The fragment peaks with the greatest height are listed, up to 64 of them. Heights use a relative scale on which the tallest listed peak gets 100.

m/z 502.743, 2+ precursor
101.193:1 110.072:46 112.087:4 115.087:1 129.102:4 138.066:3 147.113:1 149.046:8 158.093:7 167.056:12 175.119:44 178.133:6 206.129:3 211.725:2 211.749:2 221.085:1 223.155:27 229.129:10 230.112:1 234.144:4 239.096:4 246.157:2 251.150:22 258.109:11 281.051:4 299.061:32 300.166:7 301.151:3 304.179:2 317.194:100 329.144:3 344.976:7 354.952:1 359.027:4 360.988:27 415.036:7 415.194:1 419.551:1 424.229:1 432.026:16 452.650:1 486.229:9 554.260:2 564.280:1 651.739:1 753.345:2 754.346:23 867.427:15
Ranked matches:
* HLAETYN[Deamidated]R | 98%
Modifications: deamidation on N7; Chemical formula: C43H65N13O15; Calculated monoisotopic mass: 1003.4723 Da; Matched intensity: 38%; Bonds covered: 4 of 7; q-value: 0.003; Protein's organism: Bacillus subtilis; Precursor neutral mass: 1003.471 Da; Stretches of unproven order: A3-E4, T5-N7
Marked peaks: Imm-H = 110.072; Imm-R-NH3 = 112.087; y1-NH3 = 158.093; y1 = 175.119; a2 = 223.155; b2 = 251.150; b3-H2O = 304.179; y4 = 554.260; y6 = 754.346; y7 = 867.427

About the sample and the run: This one is from Bacillus subtilis subsp. subtilis str. 168. Sample details: strain: 168. The proteins underwent trypsin digestion. Measured on Q Exactive.